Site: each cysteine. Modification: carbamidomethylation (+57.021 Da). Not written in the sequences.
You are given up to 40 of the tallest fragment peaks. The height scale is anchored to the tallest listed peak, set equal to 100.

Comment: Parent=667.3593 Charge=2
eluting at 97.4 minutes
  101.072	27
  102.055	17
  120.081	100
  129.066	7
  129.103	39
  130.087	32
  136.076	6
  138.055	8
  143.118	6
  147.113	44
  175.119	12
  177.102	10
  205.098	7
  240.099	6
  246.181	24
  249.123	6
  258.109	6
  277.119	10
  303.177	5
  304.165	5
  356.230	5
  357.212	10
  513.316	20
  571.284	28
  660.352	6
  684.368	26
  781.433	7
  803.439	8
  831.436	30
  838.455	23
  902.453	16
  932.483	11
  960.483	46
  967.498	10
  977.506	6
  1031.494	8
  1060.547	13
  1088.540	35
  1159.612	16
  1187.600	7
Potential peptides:
1. VAREDLFEQVK (confidence 0.99)
Mods: none | Precursor neutral mass: 1332.704 Da | Order not fixed by the main ion series: V1-D5
What each peak is:
- 120.081: F immonium
- 960.483: b8
- 147.113: y1
- 129.103: y1-H2O
- 1088.540: b9
- 130.087: y1-NH3
- 831.436: b7
- 571.284: b5
- 101.072: Q immonium
- 684.368: b6
- 246.181: y2
- 102.055: E immonium
- 1159.612: a10
- 1060.547: a9
- 932.483: a8
- 277.119: FE internal
- 357.212: y3-NH3
- 803.439: a7
- 1187.600: b10
- 249.123: FE-CO internal
- 258.109: EQ internal
- 240.099: EQ-H2O internal
- 143.118: a2
- 356.230: y3-H2O
Further peaks fit a co-eluting peptide: VGFEGGQM(+15.99)PLQR, 2+, precursor 667.83. Ions: y1 175.119, y2 303.177, b3 304.165, y4 513.316, y5 660.352, y8 902.453, y9 1031.494

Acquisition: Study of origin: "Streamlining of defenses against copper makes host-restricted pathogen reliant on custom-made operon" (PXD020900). The sample under study is from Bordetella bronchiseptica. Conditions of this sample: material: cells; medium: Stainer-Scholte medium. Cleaved with trypsin. Tandem mass spectra were obtained on Q Exactive.